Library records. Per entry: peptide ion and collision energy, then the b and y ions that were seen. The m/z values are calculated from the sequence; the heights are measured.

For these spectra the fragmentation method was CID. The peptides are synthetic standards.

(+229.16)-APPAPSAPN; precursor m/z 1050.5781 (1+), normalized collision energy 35
  750.435 100 b6
  821.472 26 b7
  566.350 13 b4
  485.235 5 y5
  556.273 2 y6
  653.325 2 y7
  918.525 2 b8
  301.207 1 b1

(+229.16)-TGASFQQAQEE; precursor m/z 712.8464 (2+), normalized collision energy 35
  1148.590 100 b9
  1020.531 95 b8
  949.494 91 b7
  821.435 82 b6
  604.257 55 y5
  693.377 45 b5
  459.276 41 b3
  476.199 36 y4
  277.103 27 y2
  405.162 27 y3
  732.316 23 y6
  388.239 18 b2
  546.308 18 b4
  966.416 18 y8
  331.218 9 b1
  879.384 9 y7
  1094.475 5 y10

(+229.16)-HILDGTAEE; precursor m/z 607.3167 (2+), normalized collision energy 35
  533.790 100 b8^2
  937.530 22 b7
  469.269 15 b7^2
  866.493 14 b6
  708.424 11 b4
  433.750 7 b6^2
  480.313 6 b2
  277.103 4 y2
  734.320 4 y7
  348.140 3 y3
  506.209 3 y5
  621.236 3 y6
  765.446 3 b5
  1066.573 3 b8
  367.229 2 b1
  383.226 2 b5^2
  449.188 1 y4